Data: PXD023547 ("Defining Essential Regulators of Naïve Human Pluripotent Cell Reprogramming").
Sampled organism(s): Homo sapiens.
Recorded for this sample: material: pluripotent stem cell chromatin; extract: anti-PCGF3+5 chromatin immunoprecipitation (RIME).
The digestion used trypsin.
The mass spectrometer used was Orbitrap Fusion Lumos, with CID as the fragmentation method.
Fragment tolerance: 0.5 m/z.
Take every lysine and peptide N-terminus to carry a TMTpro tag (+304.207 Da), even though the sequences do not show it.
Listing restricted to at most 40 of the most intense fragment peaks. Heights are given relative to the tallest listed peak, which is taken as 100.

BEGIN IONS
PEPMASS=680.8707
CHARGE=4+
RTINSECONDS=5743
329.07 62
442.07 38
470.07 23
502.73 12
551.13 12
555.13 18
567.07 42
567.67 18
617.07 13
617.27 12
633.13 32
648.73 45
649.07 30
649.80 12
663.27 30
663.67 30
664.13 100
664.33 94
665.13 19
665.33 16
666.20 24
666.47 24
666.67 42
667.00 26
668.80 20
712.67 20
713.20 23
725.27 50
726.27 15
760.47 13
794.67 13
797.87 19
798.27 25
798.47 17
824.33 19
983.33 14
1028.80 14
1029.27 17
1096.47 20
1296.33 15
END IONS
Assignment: VM(ox)IPQDEYPEINFVGLLIGPR
How sure: 0.99
Other contenders: none
Modifications: oxidation on M2
Chemical formula: C119[13C]7H199N27[15N]2O35S
Theoretical neutral mass: 2719.4580 Da
Precursor mass error: -1.6 ppm
Bonds covered: 11 of 20
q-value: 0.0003
Organism: Homo sapiens
Neutral mass: 2719.454 Da
Fragment annotation:
| m/z | ion |
|---|---|
| 329.07 | y3 |
| 442.07 | y4 |
| 555.13 | y5 |
| 725.27 | y7 |
| 824.33 | y8 |
| 664.33 | y12²⁺ |
| 713.20 | y13²⁺ |
| 794.67 | y14²⁺ |
| 1029.27 | y18²⁺ |
| 551.13 | b2 |
| 502.73 | b6²⁺ |
| 1296.33 | b8 |
| 648.73 | b8²⁺ |
| 726.27 | y7 isotope |